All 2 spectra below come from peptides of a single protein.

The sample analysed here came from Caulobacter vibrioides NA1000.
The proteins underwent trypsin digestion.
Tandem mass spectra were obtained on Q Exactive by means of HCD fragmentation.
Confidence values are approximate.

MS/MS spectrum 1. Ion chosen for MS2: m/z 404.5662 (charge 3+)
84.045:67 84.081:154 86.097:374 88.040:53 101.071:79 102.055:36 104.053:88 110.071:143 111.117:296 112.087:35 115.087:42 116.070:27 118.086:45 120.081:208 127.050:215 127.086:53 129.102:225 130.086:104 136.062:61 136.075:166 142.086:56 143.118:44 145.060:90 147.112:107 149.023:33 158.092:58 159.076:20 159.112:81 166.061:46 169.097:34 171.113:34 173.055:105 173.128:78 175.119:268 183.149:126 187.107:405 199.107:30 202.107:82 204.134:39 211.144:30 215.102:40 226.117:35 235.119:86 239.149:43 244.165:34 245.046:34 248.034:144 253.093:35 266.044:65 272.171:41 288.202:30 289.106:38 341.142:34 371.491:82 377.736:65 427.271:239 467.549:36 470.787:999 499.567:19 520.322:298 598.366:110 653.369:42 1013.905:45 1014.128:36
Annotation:
- 175.119: y1 +R
- 288.202: y2 +I
- 598.366: y5 +PNV
- 377.736: y6²⁺ +R
- 427.271: y7²⁺ +V
- 470.787: y8²⁺ +S
- 520.322: y9²⁺ +V
- 173.055: b2 +GD
- 158.092: y1-NH3
- 341.142: b4-H2O
- 145.060: a2
- 86.097: immonium L/I
- 88.040: immonium D
- 112.087: immonium R-NH3
Proposed peptide: GDVSVRPNVIR, probability 0.99

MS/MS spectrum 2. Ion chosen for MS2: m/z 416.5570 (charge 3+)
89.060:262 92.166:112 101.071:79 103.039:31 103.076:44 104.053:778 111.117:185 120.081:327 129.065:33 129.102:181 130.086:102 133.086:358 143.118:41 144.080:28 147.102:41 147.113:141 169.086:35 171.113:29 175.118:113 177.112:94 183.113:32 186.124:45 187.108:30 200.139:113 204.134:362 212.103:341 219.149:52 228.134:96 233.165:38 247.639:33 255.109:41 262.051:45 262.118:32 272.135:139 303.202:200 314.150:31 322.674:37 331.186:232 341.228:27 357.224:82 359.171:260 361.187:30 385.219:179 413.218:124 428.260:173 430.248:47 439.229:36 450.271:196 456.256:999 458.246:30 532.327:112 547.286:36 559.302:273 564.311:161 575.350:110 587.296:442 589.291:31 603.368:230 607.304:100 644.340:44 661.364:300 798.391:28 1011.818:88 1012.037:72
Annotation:
- 147.113: y1 +K
- 204.134: y2 +G
- 303.202: y3 +V
- 450.271: y4 +F
- 564.311: y5 +N
- 661.364: y6 +P
- 331.186: y6²⁺
- 272.135: b2 +DR
- 385.219: b3 +I
- 456.256: b4 +A
- 587.296: b5 +M
- 798.391: b7 +PN
- 129.102: y1-H2O
- 130.086: y1-NH3
- 186.124: y2-H2O
- 187.108: y2-NH3
- 547.286: y5-NH3
- 644.340: y6-NH3
- 322.674: y6-NH3²⁺
- 255.109: b2-NH3
- 439.229: b4-NH3
- 357.224: a3
- 428.260: a4
- 559.302: a5
- 212.103: internal PN
- 262.118: internal NF
- 341.228: internal RIA
- 359.171: internal PNF
- 361.187: internal NFV
- 413.218: internal IAMP
- 104.053: immonium M
- 120.081: immonium F
Proposed peptide: DRIAMPNFVGK, probability 0.99

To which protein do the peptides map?
Prolyl endopeptidase family (CCNA_03801, A0A0H3CCK4).

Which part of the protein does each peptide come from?
DRIAMPNFVGK (121-131), GDVSVRPNVIR (284-294).

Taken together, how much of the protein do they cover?
They cover 3% of the protein, 22 of its 753 residues.